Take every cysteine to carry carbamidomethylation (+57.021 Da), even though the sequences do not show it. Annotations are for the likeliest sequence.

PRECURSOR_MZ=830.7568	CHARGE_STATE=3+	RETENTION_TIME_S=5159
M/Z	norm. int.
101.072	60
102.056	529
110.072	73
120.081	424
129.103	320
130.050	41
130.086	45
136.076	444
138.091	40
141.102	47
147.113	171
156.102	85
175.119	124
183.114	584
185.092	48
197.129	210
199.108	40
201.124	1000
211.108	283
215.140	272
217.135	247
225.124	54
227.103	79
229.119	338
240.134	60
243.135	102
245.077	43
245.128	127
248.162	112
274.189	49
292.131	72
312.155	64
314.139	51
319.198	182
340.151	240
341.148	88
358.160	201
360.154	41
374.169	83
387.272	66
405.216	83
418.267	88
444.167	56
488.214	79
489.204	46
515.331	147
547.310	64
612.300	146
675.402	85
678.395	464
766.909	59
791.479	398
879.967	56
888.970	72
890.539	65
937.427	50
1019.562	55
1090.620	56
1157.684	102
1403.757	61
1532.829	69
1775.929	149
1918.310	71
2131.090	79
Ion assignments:
147.113,y1
248.162,y2
319.198,y3
418.267,y4
547.310,y5
675.402,y6
1157.684,y11
1775.929,y16
229.119,b2
358.160,b3
129.103,y1-H2O
130.086,y1-NH3
879.967,y16-NH3++
211.108,b2-H2O
340.151,b3-H2O
102.056,a1
201.124,a2
215.140,internal-EL-CO
217.135,internal-PF-CO
225.124,internal-EL-H2O
243.135,internal-EL
245.077,internal-ED
245.128,internal-PF
360.154,internal-DPF
374.169,internal-PFE
488.214,internal-PFEN
101.072,Q immonium
120.081,F immonium
Best hit: EVELEDPFENMGAQLLKEVATK (0.90)
PTMs: none
Calculated monoisotopic mass: 2489.2360 Da
Precursor mass error: +5.1 ppm
Protein: Chaperonin GroEL (groEL, A0AA87TFM2)
Observed mass: 2489.249 Da

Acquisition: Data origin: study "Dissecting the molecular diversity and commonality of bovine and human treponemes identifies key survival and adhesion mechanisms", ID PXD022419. The sample: material: cell pellet. The protein sample was treated with trypsin for digestion. Measurements were performed with Q Exactive as the instrument.